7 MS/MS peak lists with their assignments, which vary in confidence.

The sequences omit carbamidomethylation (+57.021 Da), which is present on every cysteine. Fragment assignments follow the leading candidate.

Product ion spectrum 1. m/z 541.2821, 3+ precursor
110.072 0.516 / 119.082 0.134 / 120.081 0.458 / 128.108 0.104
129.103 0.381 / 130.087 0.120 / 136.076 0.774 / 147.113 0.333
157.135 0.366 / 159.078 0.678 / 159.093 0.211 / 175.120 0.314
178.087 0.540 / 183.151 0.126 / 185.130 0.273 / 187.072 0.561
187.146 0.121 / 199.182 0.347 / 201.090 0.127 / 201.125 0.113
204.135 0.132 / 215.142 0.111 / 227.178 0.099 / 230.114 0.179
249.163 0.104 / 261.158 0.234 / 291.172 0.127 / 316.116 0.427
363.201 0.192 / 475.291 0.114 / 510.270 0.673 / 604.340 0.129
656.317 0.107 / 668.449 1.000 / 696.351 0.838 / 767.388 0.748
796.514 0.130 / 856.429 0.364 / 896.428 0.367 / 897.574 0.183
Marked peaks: 147.113 is y1 +K, 204.135 is y2 +G, 261.158 is y3 +G, 475.291 is y5 +TL, 604.340 is y6 +E, 129.103 is y1-H2O, 130.087 is y1-NH3, 178.087 is a1, 291.172 is a2, 110.072 is imm(H), 136.076 is imm(Y)
Suggested sequence: [Acetyl]-YLYHGQTLETLGGK - very low, 35% or anything else - moderate, 65%

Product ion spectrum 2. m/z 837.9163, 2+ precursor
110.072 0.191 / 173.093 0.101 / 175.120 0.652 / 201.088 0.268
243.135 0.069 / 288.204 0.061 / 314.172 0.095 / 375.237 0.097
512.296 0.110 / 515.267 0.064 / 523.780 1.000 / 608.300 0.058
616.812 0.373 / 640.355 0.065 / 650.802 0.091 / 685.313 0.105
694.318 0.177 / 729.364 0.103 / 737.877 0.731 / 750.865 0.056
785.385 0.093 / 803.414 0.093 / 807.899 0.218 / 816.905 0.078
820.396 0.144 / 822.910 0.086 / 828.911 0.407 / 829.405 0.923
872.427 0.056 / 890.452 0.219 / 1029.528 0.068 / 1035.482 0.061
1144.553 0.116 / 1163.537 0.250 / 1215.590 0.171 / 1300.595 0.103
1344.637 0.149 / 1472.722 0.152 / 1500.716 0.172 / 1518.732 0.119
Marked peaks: 175.120 is y1 +R, 288.204 is y2 +L, 375.237 is y3 +S, 512.296 is y4 +H, 640.355 is y5 +Q, 803.414 is y6 +Y, 890.452 is y7 +S, 523.780 is y8^2 +R, 616.812 is y10^2 +AD, 737.877 is y12^2 +IE, 201.088 is b2 +AE, 314.172 is b3 +I, 785.385 is b7, 1035.482 is b9 +SY, 1163.537 is b10 +Q, 1300.595 is b11 +H, 650.802 is b11^2, 694.318 is b12^2 +S, 1500.716 is b13 +L, 750.865 is b13^2, 1029.528 is y8-NH3, 515.267 is y8-NH3^2, 1144.553 is y9-NH3, 1215.590 is y10-NH3, 608.300 is y10-NH3^2, 1344.637 is y11-NH3, 729.364 is y12-NH3^2, 685.313 is b12-H2O^2, 173.093 is a2, 1472.722 is a13, 828.911 is prec-H2O^2, 829.405 is prec-NH3^2, 243.135 is internal EI, 110.072 is imm(H)
Suggested sequence: AEIEADRSYQHSLR - very high, 99%

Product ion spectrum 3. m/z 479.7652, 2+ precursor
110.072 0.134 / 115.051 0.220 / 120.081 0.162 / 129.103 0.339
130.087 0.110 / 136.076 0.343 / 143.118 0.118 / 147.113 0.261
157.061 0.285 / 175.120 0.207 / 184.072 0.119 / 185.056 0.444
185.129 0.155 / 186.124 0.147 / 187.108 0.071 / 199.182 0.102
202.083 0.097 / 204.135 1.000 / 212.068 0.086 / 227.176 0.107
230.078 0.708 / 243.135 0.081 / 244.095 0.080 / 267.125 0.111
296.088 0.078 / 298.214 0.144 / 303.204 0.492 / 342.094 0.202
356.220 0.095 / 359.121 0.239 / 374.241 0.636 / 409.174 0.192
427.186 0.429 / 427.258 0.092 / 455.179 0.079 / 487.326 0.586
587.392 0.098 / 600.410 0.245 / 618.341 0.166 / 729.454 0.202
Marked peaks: 147.113 is y1 +K, 204.135 is y2 +G, 303.204 is y3 +V, 374.241 is y4 +A, 487.326 is y5 +I, 600.410 is y6 +L, 729.454 is y7 +E, 230.078 is b2 +NN[Deamidated], 359.121 is b3 +E, 129.103 is y1-H2O, 130.087 is y1-NH3, 186.124 is y2-H2O, 187.108 is y2-NH3, 212.068 is b2-H2O, 342.094 is b3-NH3, 455.179 is b4-NH3, 202.083 is a2, 185.129 is internal IA, 199.182 is internal LI-CO, 227.176 is internal LI, 243.135 is internal EL, 298.214 is internal LIA, 356.220 is internal ELI, 427.258 is internal ELIA
Suggested sequence: NN[Deamidated]ELIAVGK - moderate, 80% or N[Deamidated]NELIAVGK - very low, 20%
Positional isomers that this scan does not fully resolve.

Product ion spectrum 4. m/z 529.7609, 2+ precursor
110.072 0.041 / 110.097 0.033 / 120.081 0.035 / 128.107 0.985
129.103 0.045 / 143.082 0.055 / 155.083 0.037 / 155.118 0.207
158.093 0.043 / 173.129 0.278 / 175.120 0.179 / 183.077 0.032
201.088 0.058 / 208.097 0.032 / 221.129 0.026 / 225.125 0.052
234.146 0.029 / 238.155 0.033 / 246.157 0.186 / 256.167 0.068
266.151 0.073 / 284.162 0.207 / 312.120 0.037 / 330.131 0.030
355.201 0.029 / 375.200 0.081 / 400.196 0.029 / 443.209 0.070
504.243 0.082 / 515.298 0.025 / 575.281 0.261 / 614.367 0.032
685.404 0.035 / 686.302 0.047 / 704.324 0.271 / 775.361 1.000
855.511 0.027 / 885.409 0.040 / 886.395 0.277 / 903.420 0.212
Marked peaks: 175.120 is y1 +R, 246.157 is y2 +A, 375.200 is y3 +E, 504.243 is y4 +E, 575.281 is y5 +A, 704.324 is y6 +E, 775.361 is y7 +A, 903.420 is y8 +Q, 284.162 is b2 +[Acetyl]-LQ, 355.201 is b3 +A, 158.093 is y1-NH3, 885.409 is y8-H2O, 886.395 is y8-NH3, 443.209 is y8-H2O^2, 266.151 is b2-H2O, 128.107 is a1, 256.167 is a2, 183.077 is internal AE-H2O, 201.088 is internal AE, 312.120 is internal EAE-H2O, 330.131 is internal EAE
Suggested sequence: [Acetyl]-LQAEAEEAR - high, 85% or anything else - very low, 15%

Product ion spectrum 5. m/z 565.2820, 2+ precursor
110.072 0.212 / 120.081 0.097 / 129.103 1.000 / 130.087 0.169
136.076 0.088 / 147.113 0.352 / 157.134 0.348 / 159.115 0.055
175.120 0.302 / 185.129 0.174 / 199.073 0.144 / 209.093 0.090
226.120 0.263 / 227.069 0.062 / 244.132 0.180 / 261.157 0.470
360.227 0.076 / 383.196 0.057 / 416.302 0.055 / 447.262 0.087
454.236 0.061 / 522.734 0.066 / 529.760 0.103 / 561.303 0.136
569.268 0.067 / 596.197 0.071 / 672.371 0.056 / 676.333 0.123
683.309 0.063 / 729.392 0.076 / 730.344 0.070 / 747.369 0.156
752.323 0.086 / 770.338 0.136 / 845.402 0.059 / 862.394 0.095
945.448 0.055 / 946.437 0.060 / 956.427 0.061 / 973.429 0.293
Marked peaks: 147.113 is y1 +K, 261.157 is y2 +N, 360.227 is y3 +V, 447.262 is y4 +S, 561.303 is y5 +N, 676.333 is y6 +D, 747.369 is y7 +A, 862.394 is y8 +D, 945.448 is y9 +T[Dehydrated], 529.760 is y10^2 +L, 185.129 is b2 +AL, 383.196 is b4 +T[Dehydrated]D, 454.236 is b5 +A, 569.268 is b6 +D, 683.309 is b7 +N, 770.338 is b8 +S, 129.103 is y1-H2O, 130.087 is y1-NH3, 244.132 is y2-NH3, 730.344 is y7-NH3, 752.323 is b8-H2O, 157.134 is a2, 199.073 is internal T[Dehydrated]D
Suggested sequence: ALT[Dehydrated]DADNSVNK - high, 85% or anything else - very low, 15%

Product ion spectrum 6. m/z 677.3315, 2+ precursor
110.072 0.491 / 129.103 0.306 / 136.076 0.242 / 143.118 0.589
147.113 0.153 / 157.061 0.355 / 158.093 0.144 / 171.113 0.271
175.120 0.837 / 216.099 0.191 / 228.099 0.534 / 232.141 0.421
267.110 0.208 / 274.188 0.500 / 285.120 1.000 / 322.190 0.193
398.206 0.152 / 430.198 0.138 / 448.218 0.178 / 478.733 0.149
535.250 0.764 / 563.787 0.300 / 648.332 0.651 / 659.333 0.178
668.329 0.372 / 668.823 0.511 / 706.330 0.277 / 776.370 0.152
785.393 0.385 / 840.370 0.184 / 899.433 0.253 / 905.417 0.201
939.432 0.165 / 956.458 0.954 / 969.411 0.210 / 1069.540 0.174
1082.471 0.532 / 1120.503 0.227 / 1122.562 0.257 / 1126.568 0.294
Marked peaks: 175.120 is y1 +R, 448.218 is y4 +GSE, 535.250 is y5 +S, 648.332 is y6 +L, 785.393 is y7 +H, 899.433 is y8 +N, 956.458 is y9 +G, 478.733 is y9^2, 1069.540 is y10 +L, 1126.568 is y11 +G, 563.787 is y11^2, 157.061 is b1 +[Formyl]-Q, 228.099 is b2 +A, 285.120 is b3 +G, 398.206 is b4 +L, 706.330 is b7 +GNH, 158.093 is y1-NH3, 939.432 is y9-NH3, 267.110 is b3-H2O, 668.329 is prec-H2O^2, 668.823 is prec-NH3^2, 143.118 is internal GL-CO, 171.113 is internal GL, 110.072 is imm(H)
Suggested sequence: [Formyl]-QAGLGNHLSGSER - high, 90%

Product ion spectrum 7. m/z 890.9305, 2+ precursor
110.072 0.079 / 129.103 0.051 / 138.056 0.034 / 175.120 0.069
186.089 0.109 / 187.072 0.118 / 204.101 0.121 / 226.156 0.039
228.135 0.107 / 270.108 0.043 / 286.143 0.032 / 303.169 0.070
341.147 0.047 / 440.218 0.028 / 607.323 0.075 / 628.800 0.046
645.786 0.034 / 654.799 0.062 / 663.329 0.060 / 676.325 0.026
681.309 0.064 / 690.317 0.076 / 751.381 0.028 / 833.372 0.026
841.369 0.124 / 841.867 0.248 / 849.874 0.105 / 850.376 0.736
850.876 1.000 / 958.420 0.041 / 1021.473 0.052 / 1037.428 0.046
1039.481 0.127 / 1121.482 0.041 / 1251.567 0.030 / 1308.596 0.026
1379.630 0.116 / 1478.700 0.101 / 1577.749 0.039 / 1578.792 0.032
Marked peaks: 204.101 is y2 +QG, 303.169 is y3 +V, 607.323 is b6, 751.381 is b8 +GS, 1039.481 is b12, 1251.567 is b14 +PD, 1308.596 is b15 +G, 654.799 is b15^2, 1379.630 is b16 +A, 690.317 is b16^2, 1478.700 is b17 +V, 1577.749 is b18 +V, 186.089 is y2-H2O, 187.072 is y2-NH3, 286.143 is y3-NH3, 1021.473 is b12-H2O, 645.786 is b15-H2O^2, 681.309 is b16-H2O^2, 228.135 is internal GAV, 270.108 is internal PDG, 341.147 is internal PDGA, 440.218 is internal PDGAV, 110.072 is imm(H)
Suggested sequence: ALHEGVGSGSGSPDGAVVQG - high, 90%

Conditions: The sample under study is from Homo sapiens. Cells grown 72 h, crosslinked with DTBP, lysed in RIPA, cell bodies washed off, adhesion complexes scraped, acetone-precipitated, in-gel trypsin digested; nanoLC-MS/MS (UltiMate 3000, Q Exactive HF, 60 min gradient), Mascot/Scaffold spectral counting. The digest was prepared with trypsin. Spectrometer: Q Exactive HF.